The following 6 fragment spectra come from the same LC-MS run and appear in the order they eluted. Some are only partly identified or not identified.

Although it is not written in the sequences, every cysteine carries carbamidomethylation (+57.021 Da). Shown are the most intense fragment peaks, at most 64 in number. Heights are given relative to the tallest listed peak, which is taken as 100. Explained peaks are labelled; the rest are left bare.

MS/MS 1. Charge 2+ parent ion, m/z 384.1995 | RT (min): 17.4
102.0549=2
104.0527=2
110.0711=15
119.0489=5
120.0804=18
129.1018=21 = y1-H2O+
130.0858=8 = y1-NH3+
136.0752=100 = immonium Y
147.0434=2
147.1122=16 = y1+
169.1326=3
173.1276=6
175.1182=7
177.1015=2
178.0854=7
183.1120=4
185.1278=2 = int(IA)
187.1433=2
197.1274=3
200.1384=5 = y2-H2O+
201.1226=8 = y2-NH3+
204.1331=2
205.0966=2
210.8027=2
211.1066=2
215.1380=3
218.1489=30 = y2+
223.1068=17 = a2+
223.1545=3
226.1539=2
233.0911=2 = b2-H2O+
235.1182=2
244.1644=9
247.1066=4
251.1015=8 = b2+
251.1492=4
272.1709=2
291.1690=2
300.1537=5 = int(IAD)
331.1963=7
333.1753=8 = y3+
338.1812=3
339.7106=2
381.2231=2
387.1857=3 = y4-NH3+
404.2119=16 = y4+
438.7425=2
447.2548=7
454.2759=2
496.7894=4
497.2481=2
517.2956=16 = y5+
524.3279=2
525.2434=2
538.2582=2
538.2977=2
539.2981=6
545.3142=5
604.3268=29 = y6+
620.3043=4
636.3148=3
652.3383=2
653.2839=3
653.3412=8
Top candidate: YSIADAK [0.98]
Molecular formula: C34H54N8O12 | Precursor mass error: -2.2 ppm | From protein: Chymotrypsinogen B-like (LOC116305519, A0A6P8IZF8)

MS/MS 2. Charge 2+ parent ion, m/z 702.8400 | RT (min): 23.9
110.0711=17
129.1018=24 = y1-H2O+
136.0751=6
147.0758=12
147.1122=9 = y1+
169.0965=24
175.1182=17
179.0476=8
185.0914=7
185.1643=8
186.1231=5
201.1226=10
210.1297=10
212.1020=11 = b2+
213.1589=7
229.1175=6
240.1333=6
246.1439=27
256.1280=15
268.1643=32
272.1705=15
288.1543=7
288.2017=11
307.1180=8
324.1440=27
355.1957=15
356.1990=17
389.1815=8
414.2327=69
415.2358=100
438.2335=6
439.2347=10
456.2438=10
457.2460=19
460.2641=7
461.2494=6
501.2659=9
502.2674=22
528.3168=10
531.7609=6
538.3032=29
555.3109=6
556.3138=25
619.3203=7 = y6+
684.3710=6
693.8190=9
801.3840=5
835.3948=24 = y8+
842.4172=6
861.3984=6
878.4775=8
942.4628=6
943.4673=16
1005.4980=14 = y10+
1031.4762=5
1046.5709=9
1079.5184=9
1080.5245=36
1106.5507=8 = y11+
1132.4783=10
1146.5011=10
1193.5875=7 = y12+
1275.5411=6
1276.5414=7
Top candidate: NPSTGISEGCGVVK [0.90]
Molecular formula: C57H97N17O22S | Precursor mass error: -4.3 ppm | From protein: Polyadenylate-binding protein 1-like (LOC116294729, A0A6P8HRV0)

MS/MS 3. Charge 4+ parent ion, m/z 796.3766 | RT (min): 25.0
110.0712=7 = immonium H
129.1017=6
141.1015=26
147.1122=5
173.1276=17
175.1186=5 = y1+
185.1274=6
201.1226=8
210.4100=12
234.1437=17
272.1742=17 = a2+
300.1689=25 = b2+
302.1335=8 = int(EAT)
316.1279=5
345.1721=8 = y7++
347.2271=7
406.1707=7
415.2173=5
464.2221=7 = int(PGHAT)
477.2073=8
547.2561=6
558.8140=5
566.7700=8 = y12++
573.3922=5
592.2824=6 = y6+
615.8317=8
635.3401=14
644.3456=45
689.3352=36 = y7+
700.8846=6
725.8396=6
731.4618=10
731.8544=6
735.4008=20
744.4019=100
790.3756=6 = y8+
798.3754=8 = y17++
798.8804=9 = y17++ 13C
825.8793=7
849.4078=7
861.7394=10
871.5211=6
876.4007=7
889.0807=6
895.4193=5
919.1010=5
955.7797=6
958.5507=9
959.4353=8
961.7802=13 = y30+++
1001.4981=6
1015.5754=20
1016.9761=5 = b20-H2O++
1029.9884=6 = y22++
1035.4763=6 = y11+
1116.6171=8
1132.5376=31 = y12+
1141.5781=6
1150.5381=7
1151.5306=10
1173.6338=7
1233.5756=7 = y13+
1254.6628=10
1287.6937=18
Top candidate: IWEATPSHTTPGHATPGHATPGSTTPGMASAR [0.90]
Molecular formula: C136H208N42O45S | Precursor mass error: -7.1 ppm | From protein: Splicing factor 3B subunit 1 (LOC116293217, A0A6P8HJB8)

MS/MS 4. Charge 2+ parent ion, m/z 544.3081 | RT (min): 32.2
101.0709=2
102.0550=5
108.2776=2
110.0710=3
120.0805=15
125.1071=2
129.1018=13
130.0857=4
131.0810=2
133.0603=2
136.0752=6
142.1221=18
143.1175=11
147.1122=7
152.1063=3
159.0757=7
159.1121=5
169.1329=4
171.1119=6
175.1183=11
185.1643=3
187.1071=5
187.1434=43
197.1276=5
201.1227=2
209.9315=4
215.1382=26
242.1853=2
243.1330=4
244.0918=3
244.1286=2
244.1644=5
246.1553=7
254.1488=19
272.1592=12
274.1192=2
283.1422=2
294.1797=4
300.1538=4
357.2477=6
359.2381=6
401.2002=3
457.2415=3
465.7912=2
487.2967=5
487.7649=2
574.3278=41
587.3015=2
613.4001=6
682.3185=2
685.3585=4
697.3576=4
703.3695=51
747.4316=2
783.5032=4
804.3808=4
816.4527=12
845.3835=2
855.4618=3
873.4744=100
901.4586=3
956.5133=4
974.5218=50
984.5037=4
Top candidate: unassigned

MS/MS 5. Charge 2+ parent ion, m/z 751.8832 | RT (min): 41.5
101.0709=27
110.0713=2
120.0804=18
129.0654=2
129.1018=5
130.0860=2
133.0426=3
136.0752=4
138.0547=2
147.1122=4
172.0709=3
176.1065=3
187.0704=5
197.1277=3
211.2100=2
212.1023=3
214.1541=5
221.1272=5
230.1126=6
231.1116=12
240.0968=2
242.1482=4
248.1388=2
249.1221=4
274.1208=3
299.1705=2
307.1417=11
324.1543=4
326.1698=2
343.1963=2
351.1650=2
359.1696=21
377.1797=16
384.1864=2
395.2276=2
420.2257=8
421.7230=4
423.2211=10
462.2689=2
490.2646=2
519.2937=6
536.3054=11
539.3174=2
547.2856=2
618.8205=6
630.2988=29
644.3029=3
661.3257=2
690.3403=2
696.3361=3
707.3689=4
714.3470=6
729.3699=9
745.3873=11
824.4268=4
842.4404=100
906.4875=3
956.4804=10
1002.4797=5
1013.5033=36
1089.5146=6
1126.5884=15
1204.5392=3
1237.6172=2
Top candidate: none found

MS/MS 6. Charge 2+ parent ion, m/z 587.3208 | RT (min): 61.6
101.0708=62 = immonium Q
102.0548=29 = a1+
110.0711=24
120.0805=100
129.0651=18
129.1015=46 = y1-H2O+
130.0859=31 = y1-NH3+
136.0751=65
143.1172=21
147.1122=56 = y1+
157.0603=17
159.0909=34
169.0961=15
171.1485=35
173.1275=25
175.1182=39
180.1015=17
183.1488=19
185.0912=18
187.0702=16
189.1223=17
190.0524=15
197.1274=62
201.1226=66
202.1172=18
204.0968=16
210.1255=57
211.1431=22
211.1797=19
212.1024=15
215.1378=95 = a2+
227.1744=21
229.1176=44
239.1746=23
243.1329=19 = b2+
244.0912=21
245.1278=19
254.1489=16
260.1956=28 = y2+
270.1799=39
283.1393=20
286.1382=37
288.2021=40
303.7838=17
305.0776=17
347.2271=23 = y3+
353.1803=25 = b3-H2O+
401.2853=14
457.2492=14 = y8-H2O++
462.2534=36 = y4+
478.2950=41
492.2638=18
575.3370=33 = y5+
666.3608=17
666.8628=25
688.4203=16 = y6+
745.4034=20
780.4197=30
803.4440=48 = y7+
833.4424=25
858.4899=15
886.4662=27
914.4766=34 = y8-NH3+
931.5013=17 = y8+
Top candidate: EIQDLIDSLK [0.99]
Molecular formula: C51H88N12O19 | Precursor mass error: -1.6 ppm | From protein: Microtubule-actin cross-linking factor 1-like (LOC116304392, A0A6P8IUX8)

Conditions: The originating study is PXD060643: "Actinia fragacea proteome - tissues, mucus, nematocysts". The sample analysed here came from Actinia fragacea. Sample details: extract: SDT buffer protein extract, trypsin digest. Digest: trypsin. Tandem mass spectra were obtained on Q Exactive HF by means of HCD fragmentation.